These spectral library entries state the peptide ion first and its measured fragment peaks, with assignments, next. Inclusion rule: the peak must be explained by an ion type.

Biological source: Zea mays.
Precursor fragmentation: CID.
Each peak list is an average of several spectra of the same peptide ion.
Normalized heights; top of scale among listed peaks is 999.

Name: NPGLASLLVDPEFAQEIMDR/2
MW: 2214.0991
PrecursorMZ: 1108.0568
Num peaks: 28
382.201 209 b4
421.179 132 y3
436.212 137 b5-NH3
453.238 399 b5
522.259 128 b6-H2O
540.269 319 b6
625.357 141 a7
635.342 583 b7-H2O
653.351 564 b7
663.302 98 y5
738.440 125 a8
749.408 193 b8-NH3
766.434 999 b8
791.359 118 y6
837.508 89 a9
847.490 97 b9-H2O
848.479 165 b9-NH3
862.398 147 y7
865.502 969 b9
980.528 679 b10
1002.497 95 y18++
1009.471 138 y8
1051.023 237 y19++
1099.036 189 parent-H2O++
1235.557 478 y10
1350.583 390 y11
1449.651 184 y12
1562.734 101 y13
Estimated confidence: very high, 99%

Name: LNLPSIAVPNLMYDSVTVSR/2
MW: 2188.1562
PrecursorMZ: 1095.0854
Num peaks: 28
200.133 79 a2
228.128 64 b2
272.154 38 internal-SIA
369.201 48 internal-PSIA
421.240 81 b4-NH3
462.257 169 y4
525.300 57 b5
610.385 152 a6
620.355 207 b6-H2O
638.376 216 b6
648.369 62 y6
681.423 143 a7
691.402 208 b7-H2O
692.398 322 b7-NH3
709.414 273 b7
780.484 97 a8
790.470 260 b8-H2O
808.482 999 b8
924.960 269 y17++
925.475 453 y17++ isotope
925.966 599 y17++ 2nd isotope
926.444 264 y8
981.521 54 y18++
1038.519 38 y19++
1057.473 122 y9
1170.554 52 y10
1381.663 434 y12
1551.756 174 y14
Estimated confidence: very high, 99%

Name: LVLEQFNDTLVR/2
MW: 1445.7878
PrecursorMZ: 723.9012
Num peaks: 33
213.156 121 b2
243.130 205 internal-LE
274.179 93 y2
326.243 131 b3
342.197 92 internal-VLE
387.267 136 y3
427.283 230 a4
455.281 420 b4
456.291 77 b4 isotope
488.248 143 y8-NH3++
488.320 280 y4
561.278 83 y9++
583.344 87 b5
603.357 81 y5
609.315 160 y10-NH3++
617.821 193 y10++
618.317 208 y10++ isotope
715.360 230 parent-NH3++
715.853 261 parent-NH3++ isotope
716.349 411 parent-NH3++ 2nd isotope
717.377 728 y6
730.404 79 b6
864.445 999 y7
959.458 159 b8
974.491 72 y8-H2O
975.488 341 y8-NH3
992.505 707 y8
1103.535 67 y9-H2O
1104.537 89 y9-NH3
1105.540 116 y9-NH3 isotope
1121.549 425 y9
1122.546 446 y9 isotope
1234.631 840 y10
Estimated confidence: very high, 99%

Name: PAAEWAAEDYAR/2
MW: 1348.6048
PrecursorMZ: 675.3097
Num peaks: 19
240.131 164 b3
341.176 114 a4
369.169 396 b4
409.210 116 y3
527.251 198 a5
555.243 219 b5
598.283 71 a6
626.283 232 b6
653.281 209 y5
666.299 102 parent-H2O++
697.316 70 b7
724.314 611 y6
795.352 999 y7
826.358 67 b8
941.394 62 b9
981.429 754 y8
1110.472 266 y9
1181.506 378 y10
1252.547 188 y11
Estimated confidence: very high, 99%

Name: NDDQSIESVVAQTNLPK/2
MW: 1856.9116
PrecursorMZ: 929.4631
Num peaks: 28
213.047 158 b2-NH3
244.164 240 y2
473.156 696 b4
542.171 430 b5-H2O
543.159 186 b5-NH3
560.188 416 b5
572.334 316 y5
655.259 243 b6-H2O
656.260 283 b6-NH3
693.374 160 y13++
700.403 166 y6
753.426 316 y7-H2O
771.413 999 y7
802.308 666 b7
814.919 137 y15++
870.498 975 y8
871.346 162 b8-H2O
871.490 159 y8 isotope
872.504 113 y8 2nd isotope
920.942 369 parent-NH3++
921.436 467 parent-NH3++ isotope
969.556 177 y9
971.406 444 b9-NH3
988.410 137 b9
1056.591 487 y10
1069.466 171 b10-H2O
1087.481 118 b10
1185.639 636 y11
Estimated confidence: very high, 99%